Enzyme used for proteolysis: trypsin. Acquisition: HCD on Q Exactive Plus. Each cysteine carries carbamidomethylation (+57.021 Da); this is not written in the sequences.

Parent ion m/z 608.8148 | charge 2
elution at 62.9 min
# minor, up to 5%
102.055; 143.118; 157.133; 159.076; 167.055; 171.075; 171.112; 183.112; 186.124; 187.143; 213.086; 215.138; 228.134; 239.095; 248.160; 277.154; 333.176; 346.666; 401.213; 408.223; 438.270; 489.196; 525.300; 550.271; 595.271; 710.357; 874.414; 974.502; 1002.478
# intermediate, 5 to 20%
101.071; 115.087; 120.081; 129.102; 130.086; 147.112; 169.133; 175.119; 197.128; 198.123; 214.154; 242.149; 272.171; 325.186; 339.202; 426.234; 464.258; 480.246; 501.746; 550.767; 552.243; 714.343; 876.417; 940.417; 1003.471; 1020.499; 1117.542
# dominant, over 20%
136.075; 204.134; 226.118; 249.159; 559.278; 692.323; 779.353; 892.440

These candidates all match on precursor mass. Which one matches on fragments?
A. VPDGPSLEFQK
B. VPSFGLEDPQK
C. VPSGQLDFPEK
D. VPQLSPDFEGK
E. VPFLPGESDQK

D, that is, VPQLSPDFEGK. Matched b and y ions by option: 5 for A, 5 for B, 5 for C, 16 for D and 5 for E.

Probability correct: 0.99
Peak labels: 101.071 (imm Q), 102.055 (imm E), 120.081 (imm F), 129.102 (y1-H2O), 130.086 (y1-NH3), 147.112 (y1), 169.133 (a2), 186.124 (y2-H2O), 197.128 (b2), 198.123 (int(PQ-CO)), 204.134 (y2), 213.086 (int(PD)), 214.154 (int(QL-CO)), 226.118 (int(PQ)), 242.149 (int(QL)), 325.186 (b3), 333.176 (y3), 339.202 (int(PQL)), 346.666 (y6^2), 426.234 (int(PQLS)), 438.270 (b4), 480.246 (y4), 489.196 (int(PDFE)), 501.746 (y9-H2O^2), 525.300 (b5), 550.271 (y10-H2O^2), 550.767 (y10-NH3^2), 559.278 (y10^2), 595.271 (y5), 692.323 (y6), 779.353 (y7), 892.440 (y8), 1002.478 (y9-H2O), 1003.471 (y9-NH3), 1020.499 (y9), 1117.542 (y10)